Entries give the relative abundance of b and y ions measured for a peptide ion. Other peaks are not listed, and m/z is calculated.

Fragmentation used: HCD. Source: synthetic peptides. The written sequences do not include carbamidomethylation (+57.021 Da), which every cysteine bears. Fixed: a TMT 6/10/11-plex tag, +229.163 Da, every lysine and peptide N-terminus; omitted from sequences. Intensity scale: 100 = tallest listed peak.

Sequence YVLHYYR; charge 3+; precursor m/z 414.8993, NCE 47
175.12 35 y1
319.66 3 y4++
338.18 14 y2
393.23 100 b1
492.30 29 b2
501.25 17 y3
605.39 4 b3
638.30 3 y4

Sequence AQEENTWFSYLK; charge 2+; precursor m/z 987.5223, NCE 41
301.21 77 b1
376.28 100 y1
429.27 74 b2
489.36 49 y2
558.31 58 b3
652.42 27 y3
687.35 52 b4
739.46 42 y4
773.39 17 y10++
801.39 70 b5
886.52 30 y5
902.44 56 b6
1072.60 10 y6
1088.52 18 b7
1173.65 6 y7
1235.59 12 b8
1322.62 7 b9
1416.74 2 y9
1485.68 2 b10
1598.77 3 b11

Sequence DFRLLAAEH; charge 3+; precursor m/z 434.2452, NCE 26
156.08 54 y1
285.12 2 y2
324.69 5 b3++
345.20 57 b1
356.16 2 y3
381.23 1 b4++
427.19 4 y4
437.77 2 b5++
473.29 7 b6++
478.77 76 y8++
492.27 3 b2
508.81 17 b7++
540.28 2 y5
573.33 100 b8++
653.36 1 y6

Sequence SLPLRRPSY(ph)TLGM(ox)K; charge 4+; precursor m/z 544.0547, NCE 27
262.16 20 y2++
290.67 52 y3++
347.21 16 y4++
376.28 67 y1
460.58 19 b9+++
476.82 8 b6++
494.27 93 b10+++
523.31 38 y2
531.96 88 b11+++
550.97 83 b12+++
580.33 100 y3
599.98 40 b13+++
690.37 6 b9++
693.42 11 y4
740.90 68 b10++
797.44 42 b11++
825.95 16 b12++

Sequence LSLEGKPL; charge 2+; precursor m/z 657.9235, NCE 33
229.15 8 y2
343.25 33 b1
430.29 14 b2
543.37 16 b3
543.85 100 b6++
586.41 4 y3
592.38 5 b7++
643.43 25 y4
672.41 21 b4
729.43 3 b5
772.48 10 y5
885.56 5 y6
972.59 17 y7
1086.69 5 b6

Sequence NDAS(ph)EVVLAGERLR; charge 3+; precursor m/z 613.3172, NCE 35
175.12 100 y1
222.66 69 y3++
288.20 20 y2
315.69 13 y5++
344.21 19 b1
351.21 20 y6++
407.75 51 y7++
444.30 13 y3
457.28 46 y8++
459.24 60 b2
506.82 53 y9++
530.28 14 b3
571.34 36 y10++
573.35 8 y4
630.37 43 y5
701.41 52 y6
814.49 43 y7
913.56 10 y8
925.39 13 b6
1024.45 7 b7

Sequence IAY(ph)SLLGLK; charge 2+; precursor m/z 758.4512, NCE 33
343.25 100 b1
376.28 84 y1
414.29 30 b2
489.36 21 y2
546.38 84 y3
657.32 18 b3
659.47 31 y4
744.35 14 b4
772.55 15 y5
857.44 23 b5
859.58 17 y6
970.52 29 b6
1027.54 13 b7
1102.61 9 y7
1140.63 15 b8
1173.65 36 y8

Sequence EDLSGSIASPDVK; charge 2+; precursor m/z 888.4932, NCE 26
359.21 13 b1
376.28 33 y1
474.24 48 b2
475.34 100 y2
587.32 18 b3
590.37 2 y3
674.36 14 b4
687.42 38 y4
731.38 7 b5
774.46 22 y5
818.41 13 b6
845.49 23 y6
931.49 15 b7
958.58 6 y7
1002.53 15 b8
1045.61 3 y8
1089.56 16 b9
1102.63 6 y9
1189.66 6 y10
1301.64 17 b11
1400.71 3 b12
1417.77 1 y12

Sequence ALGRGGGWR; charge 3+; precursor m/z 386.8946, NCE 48
175.12 77 y1
209.61 3 y3++
301.21 100 b1
314.21 3 b4++
344.69 1 y6++
361.20 10 y2
371.23 2 b6++
373.20 3 y7++
399.74 2 b7++
414.29 27 b2
418.22 10 y3
429.74 3 y8++
471.31 16 b3
475.24 11 y4
532.26 32 y5

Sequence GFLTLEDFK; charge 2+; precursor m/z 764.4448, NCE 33
287.19 20 b1
376.28 25 y1
434.26 36 b2
523.34 100 y2
547.34 27 b3
638.37 17 y3
648.39 19 b4
761.48 9 b5
767.41 11 y4
880.50 8 y5
890.52 9 b6
981.55 11 y6
1005.55 29 b7
1094.63 5 y7
1152.61 3 b8
1241.70 2 y8

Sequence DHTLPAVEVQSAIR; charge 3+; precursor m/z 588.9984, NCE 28
175.12 4 y1
241.63 3 b2++
288.20 2 y2
292.16 31 b3++
345.20 3 b1
348.70 19 b4++
359.24 4 y3
432.74 37 b6++
446.27 17 y4
451.26 2 y8++
482.28 17 b7++
535.30 100 y10++
546.80 27 b8++
574.33 30 y5
583.30 29 b3
591.85 4 y11++
596.33 5 b9++
660.36 2 b10++
673.40 30 y6
696.39 90 b4
802.44 43 y7
864.48 4 b6
901.51 27 y8
963.55 2 b7
972.55 13 y9
1069.60 41 y10
1092.59 2 b8

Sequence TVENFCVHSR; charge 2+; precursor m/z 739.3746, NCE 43
175.12 99 y1
262.15 37 y2
331.22 100 b1
399.21 36 y3
430.29 53 b2
498.28 19 y4
559.33 66 b3
658.31 16 y5
673.37 100 b4
805.38 22 y6
820.44 47 b5
919.42 27 y7
980.47 71 b6
1048.46 18 y8
1079.54 16 b7
1147.53 17 y9
1303.63 17 b9